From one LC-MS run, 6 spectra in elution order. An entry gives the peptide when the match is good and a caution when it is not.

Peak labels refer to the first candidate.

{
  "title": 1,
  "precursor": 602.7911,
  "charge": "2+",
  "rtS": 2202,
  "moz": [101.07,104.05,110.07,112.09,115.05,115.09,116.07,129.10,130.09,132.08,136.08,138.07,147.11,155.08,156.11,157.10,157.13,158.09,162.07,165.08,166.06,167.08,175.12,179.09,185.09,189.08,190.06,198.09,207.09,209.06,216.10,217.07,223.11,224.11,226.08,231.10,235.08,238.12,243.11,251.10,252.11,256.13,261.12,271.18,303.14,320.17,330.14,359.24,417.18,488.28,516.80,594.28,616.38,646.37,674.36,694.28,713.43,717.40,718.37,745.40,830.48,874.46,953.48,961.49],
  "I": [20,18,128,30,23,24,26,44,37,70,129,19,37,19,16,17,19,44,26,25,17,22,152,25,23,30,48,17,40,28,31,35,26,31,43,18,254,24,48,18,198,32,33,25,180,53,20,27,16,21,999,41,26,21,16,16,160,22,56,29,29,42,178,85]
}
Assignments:
mz,ion
147.11,y1 +K
953.48,y8
252.11,b2 +NH
129.10,y1-H2O
130.09,y1-NH3
235.08,b2-NH3
224.11,a2
594.28,parent-NH3 2+
694.28,int(PSYSQM)
101.07,imm(Q)
104.05,imm(M)
110.07,imm(H)
136.08,imm(Y)
Putative IDs:
  NHPSYSQMIK | 0.60
Measured neutral mass: 1203.568 Da

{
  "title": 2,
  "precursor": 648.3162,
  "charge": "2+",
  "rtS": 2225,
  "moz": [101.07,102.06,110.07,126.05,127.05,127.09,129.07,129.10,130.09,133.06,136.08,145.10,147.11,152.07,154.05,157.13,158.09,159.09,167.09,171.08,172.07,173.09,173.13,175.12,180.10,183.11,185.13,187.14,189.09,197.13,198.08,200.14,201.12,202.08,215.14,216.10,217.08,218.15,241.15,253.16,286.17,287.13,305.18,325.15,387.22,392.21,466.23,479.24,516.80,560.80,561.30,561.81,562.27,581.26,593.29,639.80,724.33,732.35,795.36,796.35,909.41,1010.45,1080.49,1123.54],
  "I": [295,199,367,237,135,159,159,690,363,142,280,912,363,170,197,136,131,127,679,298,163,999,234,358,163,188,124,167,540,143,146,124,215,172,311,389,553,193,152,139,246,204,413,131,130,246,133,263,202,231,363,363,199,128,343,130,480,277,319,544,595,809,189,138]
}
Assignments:
mz,ion
147.11,y1 +K
305.18,y3 +GT
392.21,y4 +S
479.24,y5 +S
593.29,y6 +N
724.33,y7 +M
795.36,y8 +A
909.41,y9 +N
1010.45,y10 +T
1123.54,y11 +I
562.27,y11 2+
173.09,b2 +TA
286.17,b3 +I
387.22,b4 +T
129.10,y1-H2O
130.09,y1-NH3
145.10,a2
639.80,parent-NH3 2+
287.13,int(TNA)
Putative IDs:
  TAITNAMNSSGTK | 0.99
Formula: C51H90N16O21S; Calculated monoisotopic mass: 1294.6187 Da; Precursor mass error: -0.7 ppm; Share of listed intensity explained: 42%; Bond coverage: 10 of 12; Measured neutral mass: 1294.618 Da

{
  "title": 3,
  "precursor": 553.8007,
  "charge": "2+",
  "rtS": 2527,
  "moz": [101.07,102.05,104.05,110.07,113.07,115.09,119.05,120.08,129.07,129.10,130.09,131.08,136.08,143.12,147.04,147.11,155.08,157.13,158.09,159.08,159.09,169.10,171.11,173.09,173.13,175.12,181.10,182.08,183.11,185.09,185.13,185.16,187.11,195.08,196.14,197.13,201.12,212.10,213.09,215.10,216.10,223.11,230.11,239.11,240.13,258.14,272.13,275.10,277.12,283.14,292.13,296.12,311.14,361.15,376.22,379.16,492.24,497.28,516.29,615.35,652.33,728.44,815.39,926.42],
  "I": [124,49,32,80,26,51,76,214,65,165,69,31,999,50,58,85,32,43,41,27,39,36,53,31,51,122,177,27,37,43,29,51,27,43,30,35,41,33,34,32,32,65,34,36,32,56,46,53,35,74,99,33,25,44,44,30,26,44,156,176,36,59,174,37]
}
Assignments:
mz,ion
175.12,y1 +R
516.29,y5
615.35,y6 +V
728.44,y7 +I
379.16,b3 +YSQ
492.24,b4 +I
158.09,y1-NH3
272.13,y2-NH3
361.15,b3-H2O
223.11,a2
101.07,imm(Q)
136.08,imm(Y)
Putative IDs:
  YSQIVGAVNR | 0.85
Formula: C48H79N15O15; Calculated monoisotopic mass: 1105.5880 Da; Precursor mass error: -1.0 ppm; Share of listed intensity explained: 40%; Bond coverage: 4 of 9; Measured neutral mass: 1105.587 Da

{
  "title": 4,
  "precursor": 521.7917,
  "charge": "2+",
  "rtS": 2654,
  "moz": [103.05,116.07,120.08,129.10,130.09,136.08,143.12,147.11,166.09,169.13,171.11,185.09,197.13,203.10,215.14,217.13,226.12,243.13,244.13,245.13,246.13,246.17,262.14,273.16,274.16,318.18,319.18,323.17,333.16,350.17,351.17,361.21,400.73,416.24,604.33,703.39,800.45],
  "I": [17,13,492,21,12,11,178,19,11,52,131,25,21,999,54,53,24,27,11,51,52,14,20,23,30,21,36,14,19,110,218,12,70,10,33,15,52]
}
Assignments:
mz,ion
147.11,y1 +K
262.14,y2 +D
361.21,y3 +V
604.33,y6 +GSV
703.39,y7 +V
800.45,y8 +P
400.73,y8 2+
243.13,b2 +IE
129.10,y1-H2O
130.09,y1-NH3
244.13,y2-H2O
215.14,a2
Putative IDs:
  IEPVGSVVDK | 0.90
Formula: C46H79N11O16; Calculated monoisotopic mass: 1041.5706 Da; Precursor mass error: -1.7 ppm; Share of listed intensity explained: 12%; Bond coverage: 6 of 9; Measured neutral mass: 1041.569 Da

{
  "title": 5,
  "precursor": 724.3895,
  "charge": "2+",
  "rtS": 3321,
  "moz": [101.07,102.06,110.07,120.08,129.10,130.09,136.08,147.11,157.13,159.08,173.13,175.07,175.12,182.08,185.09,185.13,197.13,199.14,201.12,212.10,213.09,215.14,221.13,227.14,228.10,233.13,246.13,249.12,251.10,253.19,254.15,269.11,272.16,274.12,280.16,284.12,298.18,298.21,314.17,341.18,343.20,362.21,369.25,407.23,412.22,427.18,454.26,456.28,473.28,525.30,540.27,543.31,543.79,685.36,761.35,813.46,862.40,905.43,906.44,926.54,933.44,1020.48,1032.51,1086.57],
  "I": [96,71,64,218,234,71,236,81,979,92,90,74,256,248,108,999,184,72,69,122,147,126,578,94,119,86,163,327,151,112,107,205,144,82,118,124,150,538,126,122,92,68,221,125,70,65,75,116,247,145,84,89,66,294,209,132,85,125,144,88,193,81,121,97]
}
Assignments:
mz,ion
175.12,y1 +R
473.28,y4 +AVQ
685.36,y6 +PD
813.46,y7 +K
407.23,y7 2+
926.54,y8 +I
1086.57,y9 +C[Carbamidomethyl]
543.79,y9 2+
249.12,b2 +TF
362.21,b3 +I
221.13,a2
284.12,int(PDA)
341.18,int(KPD)
412.22,int(KPDA)
454.26,int(IKPD)
101.07,imm(Q)
120.08,imm(F)
Putative IDs:
  TFIC[Carbamidomethyl]IKPDAVQR | 0.99
Formula: C64H106N18O18S; Calculated monoisotopic mass: 1446.7653 Da; Precursor mass error: -0.6 ppm; Share of listed intensity explained: 27%; Bond coverage: 7 of 11; Measured neutral mass: 1446.764 Da
Probably mixed in: ITTVVATPGYGPDR (2+, m/z 723.88): b2 215.14, y7 761.35, y8 862.40, y9 933.44, y10 1032.51

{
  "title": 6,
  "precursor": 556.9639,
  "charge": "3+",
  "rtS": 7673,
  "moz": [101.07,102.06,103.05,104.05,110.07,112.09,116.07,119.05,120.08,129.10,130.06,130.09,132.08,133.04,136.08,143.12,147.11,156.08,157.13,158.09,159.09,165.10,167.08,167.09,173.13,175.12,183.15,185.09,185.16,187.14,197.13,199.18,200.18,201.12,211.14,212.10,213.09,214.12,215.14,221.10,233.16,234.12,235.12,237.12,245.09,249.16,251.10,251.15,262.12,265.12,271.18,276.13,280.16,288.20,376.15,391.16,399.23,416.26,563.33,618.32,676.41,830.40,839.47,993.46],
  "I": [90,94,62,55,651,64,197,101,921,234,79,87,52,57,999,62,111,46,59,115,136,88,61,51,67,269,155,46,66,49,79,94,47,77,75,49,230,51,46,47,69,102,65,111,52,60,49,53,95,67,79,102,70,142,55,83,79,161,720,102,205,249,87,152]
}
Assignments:
mz,ion
175.12,y1 +R
288.20,y2 +L
416.26,y3 +Q
563.33,y4 +F
676.41,y5 +L
839.47,y6 +Y
618.32,b5
830.40,b7 +PD
993.46,b8 +Y
158.09,y1-NH3
271.18,y2-NH3
399.23,y3-NH3
211.14,b2-NH3
200.18,a2
185.09,int(PD-CO)
213.09,int(PD)
214.12,int(VN)
234.12,int(NF-CO)
262.12,int(NF)
276.13,int(FQ)
376.15,int(PDY)
391.16,int(NFE)
101.07,imm(Q)
102.06,imm(E)
112.09,imm(R-NH3)
120.08,imm(F)
136.08,imm(Y)
Putative IDs:
  KVNFEPDYLFQLR | 0.99
Formula: C79H117N19O21; Calculated monoisotopic mass: 1667.8671 Da; Precursor mass error: +1.6 ppm; Share of listed intensity explained: 61%; Bond coverage: 7 of 12; Measured neutral mass: 1667.870 Da

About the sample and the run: Sample species: Brugia malayi. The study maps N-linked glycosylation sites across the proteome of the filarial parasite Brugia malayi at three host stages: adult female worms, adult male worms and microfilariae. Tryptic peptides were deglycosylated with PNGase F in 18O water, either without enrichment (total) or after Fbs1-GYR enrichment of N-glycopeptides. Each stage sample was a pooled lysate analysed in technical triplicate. The sample: material: microfilariae; time: microfilariae; treatment: PNGase F deglycosylation in 18O water; extract: total tryptic peptides (no enrichment). Enzymatic digestion was performed using trypsin. The mass spectrometer used was Q Exactive, with HCD as the fragmentation method.